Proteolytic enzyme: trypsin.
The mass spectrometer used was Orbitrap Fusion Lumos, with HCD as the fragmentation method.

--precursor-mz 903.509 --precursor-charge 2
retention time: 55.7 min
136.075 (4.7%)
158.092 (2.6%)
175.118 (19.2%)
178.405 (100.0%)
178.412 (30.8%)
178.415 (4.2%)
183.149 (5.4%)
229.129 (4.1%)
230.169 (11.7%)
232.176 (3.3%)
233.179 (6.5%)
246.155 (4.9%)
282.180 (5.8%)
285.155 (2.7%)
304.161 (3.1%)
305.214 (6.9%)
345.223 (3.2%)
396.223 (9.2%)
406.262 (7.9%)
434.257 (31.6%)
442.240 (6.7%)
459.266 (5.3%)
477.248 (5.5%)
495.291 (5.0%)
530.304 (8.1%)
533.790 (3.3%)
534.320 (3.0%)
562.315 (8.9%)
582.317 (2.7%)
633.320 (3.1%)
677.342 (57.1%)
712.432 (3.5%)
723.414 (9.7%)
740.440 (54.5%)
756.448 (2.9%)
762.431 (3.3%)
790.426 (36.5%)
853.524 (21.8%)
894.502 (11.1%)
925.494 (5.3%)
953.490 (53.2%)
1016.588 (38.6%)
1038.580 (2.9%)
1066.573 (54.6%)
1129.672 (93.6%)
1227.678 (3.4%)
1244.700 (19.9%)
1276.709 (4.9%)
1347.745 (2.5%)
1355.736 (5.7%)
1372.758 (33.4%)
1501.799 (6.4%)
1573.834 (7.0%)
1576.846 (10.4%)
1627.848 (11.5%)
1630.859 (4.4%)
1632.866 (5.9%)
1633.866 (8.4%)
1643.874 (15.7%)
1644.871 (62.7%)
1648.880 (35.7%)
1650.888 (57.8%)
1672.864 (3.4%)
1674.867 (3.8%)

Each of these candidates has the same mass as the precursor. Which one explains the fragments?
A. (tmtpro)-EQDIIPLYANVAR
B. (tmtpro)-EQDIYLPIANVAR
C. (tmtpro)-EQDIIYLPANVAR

B, i.e. (tmtpro)-EQDIYLPIANVAR. b and y ions matched in the spectrum: 15 for A, 19 for B and 17 for C.

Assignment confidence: 0.99
Fragment matches: 136.075 is immonium Y, 158.092 is y1-NH3, 175.118 is y1, 229.129 is y2-NH3, 246.155 is y2, 282.180 is internal PIA, 285.155 is internal ANV, 305.214 is intact tag, 345.223 is y3, 396.223 is internal PIAN, 406.262 is a1, 434.257 is b1, 442.240 is y4-NH3, 459.266 is y4, 495.291 is internal PIANV, 530.304 is y5, 534.320 is a2, 562.315 is b2, 677.342 is b3, 723.414 is y7-NH3, 740.440 is y7, 762.431 is a4, 790.426 is b4, 853.524 is y8, 894.502 is parent-H2O++, 925.494 is a5, 953.490 is b5, 1016.588 is y9, 1038.580 is a6, 1066.573 is b6, 1129.672 is y10, 1227.678 is y11-NH3, 1244.700 is y11, 1276.709 is b8, 1347.745 is b9, 1355.736 is y12-NH3, 1372.758 is y12